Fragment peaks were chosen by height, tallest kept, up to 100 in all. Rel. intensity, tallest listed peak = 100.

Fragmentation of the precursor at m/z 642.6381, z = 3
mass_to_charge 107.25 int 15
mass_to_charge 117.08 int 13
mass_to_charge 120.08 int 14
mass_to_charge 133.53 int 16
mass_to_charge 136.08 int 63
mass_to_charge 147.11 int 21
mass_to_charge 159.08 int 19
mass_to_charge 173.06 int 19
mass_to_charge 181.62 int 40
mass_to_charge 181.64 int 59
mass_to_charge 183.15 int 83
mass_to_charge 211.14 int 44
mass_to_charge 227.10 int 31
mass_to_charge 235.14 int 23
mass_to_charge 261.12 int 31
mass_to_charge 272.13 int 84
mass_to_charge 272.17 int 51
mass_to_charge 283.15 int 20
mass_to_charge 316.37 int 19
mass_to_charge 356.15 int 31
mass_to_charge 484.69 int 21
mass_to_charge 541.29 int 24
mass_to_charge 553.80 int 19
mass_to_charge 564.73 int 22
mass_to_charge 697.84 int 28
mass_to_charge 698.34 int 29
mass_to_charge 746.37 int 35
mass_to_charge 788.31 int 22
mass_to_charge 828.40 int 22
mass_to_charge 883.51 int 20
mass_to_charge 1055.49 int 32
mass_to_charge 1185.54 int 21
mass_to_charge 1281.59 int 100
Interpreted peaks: y_1 +K at 147.11 | y_4 +WAH at 541.29 | y_8 at 1055.49 | y_10 +PE at 1281.59 | y_11 2+ +L at 697.84 | y_12 2+ +P at 746.37 | b_2 +GD at 173.06 | b_3 +V at 272.13 | int. PEE at 356.15 | imm. Y at 136.08 | y_11 2+ isotope at 698.34
Rank 1: GDVYPLPEEQQEWAHK
P(correct): 99%
Alternative assignments: -
Modifications: none; Formula: C87H124N22O28; Precursor mass error: -1.6 ppm; Explained intensity: 43%; Bonds covered: 8 of 15; Cleavage: one end was not made by the enzyme

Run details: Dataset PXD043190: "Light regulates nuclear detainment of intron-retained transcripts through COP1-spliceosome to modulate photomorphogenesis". The sample under study is from Arabidopsis thaliana. The sample: genotype: DCS2 overexpression (YFP tag); treatment: immunoprecipitation bait DCS2 (YFP tag). Digestion protease: trypsin. The fragmentation method was HCD, and the measurements were made on Orbitrap Fusion.